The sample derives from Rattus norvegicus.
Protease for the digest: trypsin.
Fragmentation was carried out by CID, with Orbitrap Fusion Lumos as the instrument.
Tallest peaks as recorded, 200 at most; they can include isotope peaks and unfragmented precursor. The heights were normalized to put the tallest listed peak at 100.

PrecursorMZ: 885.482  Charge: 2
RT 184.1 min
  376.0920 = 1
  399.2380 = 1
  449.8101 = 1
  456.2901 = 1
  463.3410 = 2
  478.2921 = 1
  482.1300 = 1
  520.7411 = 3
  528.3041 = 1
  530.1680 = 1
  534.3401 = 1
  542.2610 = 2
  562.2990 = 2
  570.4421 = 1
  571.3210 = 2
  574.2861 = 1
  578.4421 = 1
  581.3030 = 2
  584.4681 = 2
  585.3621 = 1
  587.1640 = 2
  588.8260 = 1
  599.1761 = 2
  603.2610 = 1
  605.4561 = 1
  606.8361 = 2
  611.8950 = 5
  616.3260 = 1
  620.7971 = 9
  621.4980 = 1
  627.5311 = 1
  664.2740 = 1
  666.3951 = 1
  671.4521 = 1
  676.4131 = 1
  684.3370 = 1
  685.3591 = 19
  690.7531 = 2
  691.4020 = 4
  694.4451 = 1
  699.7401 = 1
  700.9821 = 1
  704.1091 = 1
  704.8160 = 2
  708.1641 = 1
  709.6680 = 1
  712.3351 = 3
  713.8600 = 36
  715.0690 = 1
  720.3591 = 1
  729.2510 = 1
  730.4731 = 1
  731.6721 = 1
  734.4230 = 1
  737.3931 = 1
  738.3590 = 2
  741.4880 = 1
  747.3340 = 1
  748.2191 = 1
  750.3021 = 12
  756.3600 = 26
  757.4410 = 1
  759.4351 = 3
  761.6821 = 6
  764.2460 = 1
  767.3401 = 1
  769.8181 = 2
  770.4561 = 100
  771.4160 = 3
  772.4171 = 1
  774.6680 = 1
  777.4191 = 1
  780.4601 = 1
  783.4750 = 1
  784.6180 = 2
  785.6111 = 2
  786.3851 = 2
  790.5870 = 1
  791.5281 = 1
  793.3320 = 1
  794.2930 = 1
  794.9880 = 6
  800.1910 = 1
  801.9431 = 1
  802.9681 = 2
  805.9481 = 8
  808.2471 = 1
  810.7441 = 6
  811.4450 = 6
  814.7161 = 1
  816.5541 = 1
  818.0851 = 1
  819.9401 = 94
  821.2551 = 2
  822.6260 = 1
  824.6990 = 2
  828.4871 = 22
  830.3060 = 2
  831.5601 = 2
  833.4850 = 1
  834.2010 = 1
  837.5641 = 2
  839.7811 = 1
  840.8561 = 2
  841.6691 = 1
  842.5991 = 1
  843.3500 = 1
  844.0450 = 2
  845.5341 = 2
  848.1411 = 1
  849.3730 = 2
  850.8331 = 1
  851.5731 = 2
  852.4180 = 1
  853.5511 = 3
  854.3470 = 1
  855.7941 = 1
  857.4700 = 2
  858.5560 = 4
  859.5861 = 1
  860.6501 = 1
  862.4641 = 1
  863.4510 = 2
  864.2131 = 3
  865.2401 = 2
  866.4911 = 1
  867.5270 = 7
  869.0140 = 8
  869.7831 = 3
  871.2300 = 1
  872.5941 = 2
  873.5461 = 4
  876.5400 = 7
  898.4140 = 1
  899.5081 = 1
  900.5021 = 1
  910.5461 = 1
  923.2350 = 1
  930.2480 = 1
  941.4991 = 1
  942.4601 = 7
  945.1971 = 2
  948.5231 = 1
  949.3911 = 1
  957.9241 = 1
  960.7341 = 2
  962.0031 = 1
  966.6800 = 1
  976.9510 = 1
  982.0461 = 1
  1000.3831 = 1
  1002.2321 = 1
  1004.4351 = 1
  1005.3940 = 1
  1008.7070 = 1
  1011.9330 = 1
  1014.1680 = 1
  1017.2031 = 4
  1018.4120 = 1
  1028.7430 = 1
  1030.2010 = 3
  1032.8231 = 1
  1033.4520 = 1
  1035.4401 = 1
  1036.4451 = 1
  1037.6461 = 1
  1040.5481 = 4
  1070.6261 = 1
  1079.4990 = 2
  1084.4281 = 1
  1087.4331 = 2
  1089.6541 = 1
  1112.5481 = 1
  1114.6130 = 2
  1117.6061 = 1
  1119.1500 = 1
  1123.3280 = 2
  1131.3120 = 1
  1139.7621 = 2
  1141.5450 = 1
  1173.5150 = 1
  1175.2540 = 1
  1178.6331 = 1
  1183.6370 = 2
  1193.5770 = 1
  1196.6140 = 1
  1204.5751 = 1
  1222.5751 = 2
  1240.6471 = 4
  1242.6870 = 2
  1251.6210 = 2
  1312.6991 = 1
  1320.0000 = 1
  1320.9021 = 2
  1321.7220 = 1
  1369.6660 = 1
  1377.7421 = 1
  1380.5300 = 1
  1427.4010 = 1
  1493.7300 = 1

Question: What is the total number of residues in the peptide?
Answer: 14 residues long.

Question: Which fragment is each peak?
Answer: 1377.7421 (y13); 691.4020 (b4); 828.4871 (b5); 1040.5481 (b7); 1240.6471 (b9); 1369.6660 (b10); 685.3591 (b10++); 713.8600 (b11++); 819.9401 (b13++); 811.4450 (b5-NH3); 562.2990 (b8-H2O++)

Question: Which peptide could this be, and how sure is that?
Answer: [TMT6plex]-YALNHPDTVEGLVL (0.98)

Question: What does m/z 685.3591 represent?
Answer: m/z 685.3591 = b10++; the first 10 residues (YALNHPDTVE), charge 2+.

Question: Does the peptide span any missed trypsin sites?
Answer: No site was missed.

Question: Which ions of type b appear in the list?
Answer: b4, b5, b7, b9, b10, b11 and b13.